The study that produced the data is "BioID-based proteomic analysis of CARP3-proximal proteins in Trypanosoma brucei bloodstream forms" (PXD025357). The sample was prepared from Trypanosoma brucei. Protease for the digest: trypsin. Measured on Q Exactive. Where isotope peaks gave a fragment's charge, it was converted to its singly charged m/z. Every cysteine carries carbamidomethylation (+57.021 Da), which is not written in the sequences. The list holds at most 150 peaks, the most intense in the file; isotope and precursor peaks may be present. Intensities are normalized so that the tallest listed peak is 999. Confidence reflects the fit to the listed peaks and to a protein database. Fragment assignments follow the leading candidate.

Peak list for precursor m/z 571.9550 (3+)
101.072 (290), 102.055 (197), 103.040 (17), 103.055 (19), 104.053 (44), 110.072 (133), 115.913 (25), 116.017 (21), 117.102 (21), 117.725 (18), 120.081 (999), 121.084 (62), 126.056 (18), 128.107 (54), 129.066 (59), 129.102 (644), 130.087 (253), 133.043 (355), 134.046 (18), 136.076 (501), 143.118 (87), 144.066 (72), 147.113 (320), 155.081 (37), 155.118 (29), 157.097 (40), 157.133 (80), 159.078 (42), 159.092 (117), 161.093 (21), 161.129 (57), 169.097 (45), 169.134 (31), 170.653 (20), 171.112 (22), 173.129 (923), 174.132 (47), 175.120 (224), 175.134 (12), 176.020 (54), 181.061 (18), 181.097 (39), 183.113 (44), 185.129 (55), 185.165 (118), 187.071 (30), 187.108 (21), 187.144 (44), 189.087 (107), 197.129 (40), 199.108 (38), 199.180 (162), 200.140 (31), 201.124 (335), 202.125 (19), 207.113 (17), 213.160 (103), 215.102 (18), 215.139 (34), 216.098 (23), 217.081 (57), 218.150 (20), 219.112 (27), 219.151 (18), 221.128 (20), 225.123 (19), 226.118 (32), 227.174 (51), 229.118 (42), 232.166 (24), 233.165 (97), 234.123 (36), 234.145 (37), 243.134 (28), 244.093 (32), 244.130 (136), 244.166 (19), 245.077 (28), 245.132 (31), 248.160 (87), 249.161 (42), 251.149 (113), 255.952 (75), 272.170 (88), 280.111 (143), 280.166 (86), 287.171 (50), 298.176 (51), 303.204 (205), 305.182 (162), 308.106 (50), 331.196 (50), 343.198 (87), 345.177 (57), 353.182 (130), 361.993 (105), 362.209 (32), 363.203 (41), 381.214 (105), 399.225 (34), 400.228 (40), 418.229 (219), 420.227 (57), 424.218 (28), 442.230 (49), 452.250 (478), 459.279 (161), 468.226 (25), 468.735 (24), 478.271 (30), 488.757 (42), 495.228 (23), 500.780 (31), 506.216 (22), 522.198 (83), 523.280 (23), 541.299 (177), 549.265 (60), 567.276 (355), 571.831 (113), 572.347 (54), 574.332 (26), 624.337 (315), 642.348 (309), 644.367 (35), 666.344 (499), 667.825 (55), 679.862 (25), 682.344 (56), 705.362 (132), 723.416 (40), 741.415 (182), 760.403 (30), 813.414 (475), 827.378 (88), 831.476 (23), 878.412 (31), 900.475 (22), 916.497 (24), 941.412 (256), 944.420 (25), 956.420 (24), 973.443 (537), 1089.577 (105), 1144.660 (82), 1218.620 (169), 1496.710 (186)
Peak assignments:
* 120.081 = F immonium
* 121.084 = F immonium isotope
* 129.102 = y1-H2O
* 130.087 = y1-NH3
* 133.043 = C(cam) immonium
* 134.046 = C(cam) immonium isotope
* 147.113 = y1
* 226.118 = b2-H2O
* 244.130 = b2
* 245.132 = b2 isotope
* 248.160 = y2
* 280.166 = internal PTV-H2O
* 287.171 = y3-H2O
* 298.176 = internal PTV
* 305.182 = y3
* 362.209 = b7-H2O 2+
* 399.225 = internal PTVT
* 424.218 = b4-H2O
* 442.230 = b4
* 452.250 = y4
* 522.198 = internal CFVD
* 541.299 = b5
* 549.265 = y5-H2O
* 567.276 = y5
* 624.337 = b6-H2O
* 642.348 = b6
* 666.344 = y6
* 741.415 = b7
* 813.414 = y7
* 956.420 = y8-NH3
* 973.443 = y8
Match: KDPTVTVCFVDFGTK
P(correct): 0.99
Other contenders: none
Modified residues: only the fixed ones; Formula: C77H120N18O24S; Monoisotopic mass: 1712.8444 Da; Mass error: -0.7 ppm; Order not shown by the fragments: K1-D2, P3-T4